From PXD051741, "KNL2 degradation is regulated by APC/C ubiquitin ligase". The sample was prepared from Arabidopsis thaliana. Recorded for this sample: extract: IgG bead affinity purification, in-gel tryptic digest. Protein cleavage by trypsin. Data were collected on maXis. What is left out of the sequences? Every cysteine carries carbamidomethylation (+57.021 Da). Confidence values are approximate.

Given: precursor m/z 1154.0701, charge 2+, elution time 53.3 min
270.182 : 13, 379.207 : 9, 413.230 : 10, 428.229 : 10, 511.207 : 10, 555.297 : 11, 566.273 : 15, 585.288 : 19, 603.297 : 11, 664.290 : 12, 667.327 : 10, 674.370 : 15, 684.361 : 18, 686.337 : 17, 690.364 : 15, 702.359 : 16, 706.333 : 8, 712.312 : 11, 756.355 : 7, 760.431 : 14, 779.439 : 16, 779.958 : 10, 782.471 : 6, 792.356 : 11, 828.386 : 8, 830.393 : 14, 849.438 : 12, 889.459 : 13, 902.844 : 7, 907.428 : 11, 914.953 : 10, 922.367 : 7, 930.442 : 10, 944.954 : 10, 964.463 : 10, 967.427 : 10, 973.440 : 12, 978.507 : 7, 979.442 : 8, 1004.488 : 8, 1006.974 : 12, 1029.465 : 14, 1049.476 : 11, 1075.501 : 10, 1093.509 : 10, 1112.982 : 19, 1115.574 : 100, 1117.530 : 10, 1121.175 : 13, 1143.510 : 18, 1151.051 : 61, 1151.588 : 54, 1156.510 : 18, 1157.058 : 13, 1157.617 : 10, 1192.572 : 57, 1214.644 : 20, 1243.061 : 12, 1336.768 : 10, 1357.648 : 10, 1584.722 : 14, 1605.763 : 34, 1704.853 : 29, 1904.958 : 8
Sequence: DSSITVVFDEVPEEGLNTSLR
Reliability: 0.90
Also possible: nothing close
PTMs: none | Precursor error: -0.9 ppm | Share of listed intensity explained: 39% | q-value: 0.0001 | Precursor neutral mass: 2306.126 Da
Identified fragments: {"1115.574": "y(10)", "1192.572": "b(11)", "1605.763": "y(14)", "1704.853": "y(15)", "1214.644": "y(11)", "585.288": "b(6)-H2O", "684.361": "b(7)-H2O", "702.359": "b(7)", "674.370": "a(7)", "760.431": "y(7)", "889.459": "y(8)", "849.438": "b(8)", "603.297": "b(6)", "1093.509": "b(10)", "964.463": "b(9)", "1075.501": "b(10)-H2O", "1904.958": "y(17)"}